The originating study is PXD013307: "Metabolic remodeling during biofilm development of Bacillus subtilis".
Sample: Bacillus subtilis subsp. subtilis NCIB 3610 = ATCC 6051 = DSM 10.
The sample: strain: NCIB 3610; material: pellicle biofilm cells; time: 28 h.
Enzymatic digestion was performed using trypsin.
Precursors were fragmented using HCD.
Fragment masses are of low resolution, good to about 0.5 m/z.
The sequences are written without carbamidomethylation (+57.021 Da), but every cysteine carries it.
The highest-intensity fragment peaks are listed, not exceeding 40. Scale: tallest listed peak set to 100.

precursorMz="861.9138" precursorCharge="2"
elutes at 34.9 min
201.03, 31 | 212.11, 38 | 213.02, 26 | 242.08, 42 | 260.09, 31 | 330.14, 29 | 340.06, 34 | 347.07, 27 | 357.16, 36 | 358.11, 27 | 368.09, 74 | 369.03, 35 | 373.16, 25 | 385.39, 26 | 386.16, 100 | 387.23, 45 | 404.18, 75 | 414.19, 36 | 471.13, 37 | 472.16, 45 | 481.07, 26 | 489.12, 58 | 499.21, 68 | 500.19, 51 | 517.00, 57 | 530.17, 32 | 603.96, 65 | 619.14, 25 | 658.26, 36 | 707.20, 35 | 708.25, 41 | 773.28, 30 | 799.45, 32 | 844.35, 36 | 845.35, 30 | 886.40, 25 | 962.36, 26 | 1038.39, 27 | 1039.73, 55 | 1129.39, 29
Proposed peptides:
- GSGSDIPASEDGLQYVK	high
Formula: C73H115N19O29; Monoisotopic mass: 1721.8108 Da; Error: +1.3 ppm; Bonds covered: 4 of 16; Protein's organism: Bacillus subtilis; Neutral mass: 1721.813 Da; Residues whose order the peaks leave open: G1-D5, P7-A8, S9-D11, G12-K17
Explained peaks: 404.18 is b(5), 499.21 is b(6)-H2O, 603.96 is y(11)^2, 517.00 is b(6), 707.20 is y(6), 1038.39 is y(9)